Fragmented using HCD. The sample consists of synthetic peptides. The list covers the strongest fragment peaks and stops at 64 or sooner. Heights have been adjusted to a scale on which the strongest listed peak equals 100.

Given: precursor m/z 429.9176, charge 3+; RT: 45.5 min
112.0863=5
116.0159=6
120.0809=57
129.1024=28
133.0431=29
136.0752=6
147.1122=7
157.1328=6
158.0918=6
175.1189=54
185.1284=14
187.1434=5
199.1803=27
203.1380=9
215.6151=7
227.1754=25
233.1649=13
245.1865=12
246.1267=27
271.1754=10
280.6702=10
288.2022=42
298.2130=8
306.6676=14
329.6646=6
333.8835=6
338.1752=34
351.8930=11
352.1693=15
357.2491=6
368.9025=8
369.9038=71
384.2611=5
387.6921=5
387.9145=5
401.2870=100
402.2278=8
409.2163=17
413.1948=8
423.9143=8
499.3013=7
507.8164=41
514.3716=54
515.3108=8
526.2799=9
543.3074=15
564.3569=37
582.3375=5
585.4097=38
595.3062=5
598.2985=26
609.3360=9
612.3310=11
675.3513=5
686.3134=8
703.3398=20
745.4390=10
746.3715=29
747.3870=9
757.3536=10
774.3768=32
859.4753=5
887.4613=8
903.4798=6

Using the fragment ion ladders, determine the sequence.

For precursor m/z 429.9176 and charge 3+: neutral mass 1286.731 Da.

From a start of water plus a proton (19.018), the y ions read from the C-terminal end:
y1 175.1189: +156.1011 = R
y2 288.2022: +113.0833 = L/I
y3 401.2870: +113.0848 = L/I
y4 514.3716: +113.0846 = L/I
y5 585.4097: +71.0381 = A
y6 745.4390: +160.0293 = C(+57.02)
Last y ion to whole peptide (MH+): 542.30 = a stretch that the mass alone does not identify

b series from the N-terminal end, starting value H+ (1.007):
b? 543.3074: +542.3001 = a stretch that the mass alone does not identify
b? 703.3398: +160.0324 = C(+57.02)
b? 774.3768: +71.0370 = A
b? 887.4613: +113.0845 = L/I
End of the b ladder to MH+ - H2O: 382.27 = a stretch that the mass alone does not identify

Combined: <gap 542.3001>C(+57.02)ALLLR. These steps give only the mass of each gap. L is written for L/I.

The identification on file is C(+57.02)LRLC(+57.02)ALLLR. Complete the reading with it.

Gap 542.3001 -> C(+57.02)LRL (542.300)
Peptide mass: 1286.732 Da (calculated).

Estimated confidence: 99%
What each peak is:
* 112.0863 = imm. R-17
* 133.0431 = a1
* 157.1328 = internal AL-28
* 158.0918 = y1-17
* 175.1189 = y1
* 185.1284 = internal AL
* 199.1803 = internal LL-28
* 215.6151 = b3(2+)
* 227.1754 = internal LL
* 246.1267 = a2
* 271.1754 = y2-17
* 288.2022 = y2
* 298.2130 = internal ALL
* 352.1693 = b5(2+)
* 384.2611 = y3-17
* 387.6921 = b6(2+)
* 401.2870 = y3
* 402.2278 = a3
* 413.1948 = b3-17
* 423.9143 = parent-18(3+)
* 499.3013 = y8-17(2+)
* 507.8164 = y8(2+)
* 514.3716 = y4
* 515.3108 = a4
* 526.2799 = b4-17
* 543.3074 = b4
* 564.3569 = y9(2+)
* 585.4097 = y5
* 686.3134 = b5-17
* 703.3398 = b5
* 745.4390 = y6
* 757.3536 = b6-17
* 774.3768 = b6
* 887.4613 = b7